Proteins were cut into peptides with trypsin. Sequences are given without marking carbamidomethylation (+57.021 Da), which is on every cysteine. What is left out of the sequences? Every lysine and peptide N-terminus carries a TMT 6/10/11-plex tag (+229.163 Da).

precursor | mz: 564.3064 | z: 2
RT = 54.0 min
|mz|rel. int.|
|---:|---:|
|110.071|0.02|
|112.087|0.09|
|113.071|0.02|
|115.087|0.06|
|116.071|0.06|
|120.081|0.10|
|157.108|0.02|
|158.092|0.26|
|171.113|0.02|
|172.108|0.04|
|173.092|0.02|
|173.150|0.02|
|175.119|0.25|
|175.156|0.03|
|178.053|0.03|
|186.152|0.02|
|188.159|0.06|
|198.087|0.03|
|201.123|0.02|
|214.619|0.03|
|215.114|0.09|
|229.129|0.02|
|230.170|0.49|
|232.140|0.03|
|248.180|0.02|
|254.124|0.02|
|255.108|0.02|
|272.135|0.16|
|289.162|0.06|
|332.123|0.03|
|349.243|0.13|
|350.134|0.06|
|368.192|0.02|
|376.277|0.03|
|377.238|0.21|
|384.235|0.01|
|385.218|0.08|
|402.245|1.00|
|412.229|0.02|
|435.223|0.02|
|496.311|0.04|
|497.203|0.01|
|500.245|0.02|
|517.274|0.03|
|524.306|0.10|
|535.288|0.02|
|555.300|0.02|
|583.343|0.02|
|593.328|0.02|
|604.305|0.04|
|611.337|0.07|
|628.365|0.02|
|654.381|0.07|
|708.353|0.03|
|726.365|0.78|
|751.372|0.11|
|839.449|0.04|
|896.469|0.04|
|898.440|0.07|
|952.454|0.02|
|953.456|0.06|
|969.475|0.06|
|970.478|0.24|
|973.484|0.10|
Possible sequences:
  FFSDIGGR	secure, 99%
Formula: C49[13C]4H79N12[15N]O14 | Monoisotopic mass: 1126.5974 Da | Error: +0.8 ppm | Bonds covered: 7 of 7 | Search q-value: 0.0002 | Neutral mass: 1126.598 Da | Order taken from the database: none
Assigned peaks: 402.245 is y4; 726.365 is b4; 230.170 is intact tag; 158.092 is y1-NH3; 175.119 is y1; 377.238 is b1; 272.135 is y3-NH3; 349.243 is a1; 751.372 is y7; 524.306 is b2; 120.081 is imm F; 112.087 is imm R-NH3; 215.114 is y2-NH3; 385.218 is y4-NH3; 611.337 is b3; 289.162 is y3; 350.134 is internal FSD; 604.305 is y6; 896.469 is b6; 839.449 is b5; 496.311 is a2; 332.123 is internal FSD-H2O; 232.140 is y2; 517.274 is y5; 708.353 is b4-H2O; 500.245 is y5-NH3; 593.328 is b3-H2O; 583.343 is a3; 157.108 is y1-H2O; 555.300 is prec-H2O²⁺; 171.113 is internal IG; 384.235 is y4-H2O